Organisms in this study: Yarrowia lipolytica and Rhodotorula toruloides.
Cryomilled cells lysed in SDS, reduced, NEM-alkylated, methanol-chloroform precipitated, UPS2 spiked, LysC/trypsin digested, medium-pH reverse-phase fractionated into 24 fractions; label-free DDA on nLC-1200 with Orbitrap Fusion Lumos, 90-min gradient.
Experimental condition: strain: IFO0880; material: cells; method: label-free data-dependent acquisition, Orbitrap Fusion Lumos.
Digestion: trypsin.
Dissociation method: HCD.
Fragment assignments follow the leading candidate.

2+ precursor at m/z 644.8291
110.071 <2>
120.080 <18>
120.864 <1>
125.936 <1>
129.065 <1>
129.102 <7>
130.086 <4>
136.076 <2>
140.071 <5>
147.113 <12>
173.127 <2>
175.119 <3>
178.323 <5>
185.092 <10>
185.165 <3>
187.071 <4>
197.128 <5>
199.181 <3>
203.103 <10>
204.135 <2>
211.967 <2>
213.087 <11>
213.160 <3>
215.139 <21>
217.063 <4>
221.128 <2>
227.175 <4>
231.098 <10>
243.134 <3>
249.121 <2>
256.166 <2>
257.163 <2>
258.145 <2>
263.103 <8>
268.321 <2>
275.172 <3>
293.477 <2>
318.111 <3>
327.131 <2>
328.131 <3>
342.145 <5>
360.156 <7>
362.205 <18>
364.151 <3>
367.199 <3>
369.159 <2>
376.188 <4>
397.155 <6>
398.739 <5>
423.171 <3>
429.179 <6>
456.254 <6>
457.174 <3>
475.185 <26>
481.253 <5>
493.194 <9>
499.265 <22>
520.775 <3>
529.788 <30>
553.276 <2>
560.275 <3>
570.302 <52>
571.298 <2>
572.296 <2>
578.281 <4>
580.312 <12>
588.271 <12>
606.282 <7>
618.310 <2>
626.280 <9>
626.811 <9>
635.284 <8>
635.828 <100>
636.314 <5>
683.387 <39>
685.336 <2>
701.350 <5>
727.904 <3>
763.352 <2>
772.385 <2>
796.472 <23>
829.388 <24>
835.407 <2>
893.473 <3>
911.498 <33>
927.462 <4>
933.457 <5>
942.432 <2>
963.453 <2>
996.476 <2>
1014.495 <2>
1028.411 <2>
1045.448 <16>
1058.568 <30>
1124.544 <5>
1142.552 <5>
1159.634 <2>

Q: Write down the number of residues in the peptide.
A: 11 residues long.

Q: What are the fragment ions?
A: y1 +K (147.113) | y2 +Q (275.172) | y3 +S (362.205) | y4 +H (499.265) | y5 +A (570.302) | y6 +I (683.387) | y7 +L (796.472) | y7(2+) (398.739) | y8 +D (911.498) | y8(2+) (456.254) | y9 +F (1058.568) | y9(2+) (529.788) | y10(2+) +T (580.312) | b2 +ET (231.098) | b4 +FD (493.194) | b5 +L (606.282) | b8 +IAH (927.462) | b9 +S (1014.495) | b10 +Q (1142.552) | y1-18 (129.102) | y1-17 (130.086) | y2-18 (257.163) | y2-17 (258.145) | y4-18 (481.253) | y5-17 (553.276) | b2-18 (213.087) | b3-18 (360.156) | b4-18 (475.185) | b5-18 (588.271) | b6-18 (701.350) | b7-18 (772.385) | b9-18 (996.476) | b10-18 (1124.544) | a2 (203.103) | a5 (578.281) | parent-18(2+) (635.828) | parent-17(2+) (636.314) | int LI-28 (199.181) | int LI (227.175) | int FD (263.103) | int TFD (364.151) | int FDL (376.188) | immonium H (110.071) | immonium F (120.080)

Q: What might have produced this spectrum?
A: ETFDLIAHSQK
Est. probability: 99%

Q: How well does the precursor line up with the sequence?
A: Theory gives m/z 644.8302; the error is then -1.8 ppm.